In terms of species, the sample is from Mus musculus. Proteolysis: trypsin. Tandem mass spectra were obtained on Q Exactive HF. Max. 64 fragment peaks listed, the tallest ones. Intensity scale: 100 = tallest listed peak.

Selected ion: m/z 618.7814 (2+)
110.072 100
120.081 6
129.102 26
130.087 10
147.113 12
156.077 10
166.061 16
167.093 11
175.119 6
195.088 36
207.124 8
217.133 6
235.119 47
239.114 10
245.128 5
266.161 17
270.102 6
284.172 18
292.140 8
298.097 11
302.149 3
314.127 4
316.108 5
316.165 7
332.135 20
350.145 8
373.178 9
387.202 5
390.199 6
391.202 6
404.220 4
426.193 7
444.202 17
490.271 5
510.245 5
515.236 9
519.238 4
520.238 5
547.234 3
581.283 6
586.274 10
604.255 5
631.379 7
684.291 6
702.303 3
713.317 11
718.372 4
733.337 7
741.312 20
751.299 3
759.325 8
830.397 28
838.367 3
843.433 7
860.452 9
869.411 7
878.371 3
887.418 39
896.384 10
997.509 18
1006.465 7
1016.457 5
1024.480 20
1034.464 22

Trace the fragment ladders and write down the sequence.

The precursor has m/z 618.7814 and charge 2+, which gives a neutral mass of 1235.548 Da.

We read the y series from the C-terminus, starting from water plus a proton (19.018):
y1 147.113: +128.095 = K
y2 284.172: +137.059 = H
y3 444.202: +160.030 = C(+57.02)
y4 515.236: +71.034 = A
y5 586.274: +71.038 = A
y6 733.337: +147.063 = F
y7 830.397: +97.060 = P
y8 887.418: +57.021 = G
y9 1024.480: +137.062 = H
From: last y ion; to: whole peptide (MH+); difference: 212.08 = possibly D + P

What the steps support is <gap 212.08>HGPFAAC[+57.0215]HK; they leave the rest open.

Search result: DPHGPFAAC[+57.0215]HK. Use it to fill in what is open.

The gap of 212.08 is DP, calculated 212.080.
The whole peptide comes to 1235.551 Da, against 1235.548 measured.

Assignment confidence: firm
Annotation:
- 110.072: imm(H)
- 120.081: imm(F)
- 129.102: y1-H2O
- 130.087: y1-NH3
- 147.113: y1
- 266.161: y2-H2O
- 284.172: y2
- 292.140: internal PHG
- 302.149: internal GPF
- 316.165: internal PFA
- 332.135: b3-H2O
- 350.145: b3
- 387.202: internal PFAA
- 426.193: y3-H2O
- 444.202: y3
- 515.236: y4
- 547.234: internal PFAAC[+57.0215]
- 586.274: y5
- 684.291: internal PFAAC[+57.0215]H
- 733.337: y6
- 830.397: y7
- 887.418: y8
- 1024.480: y9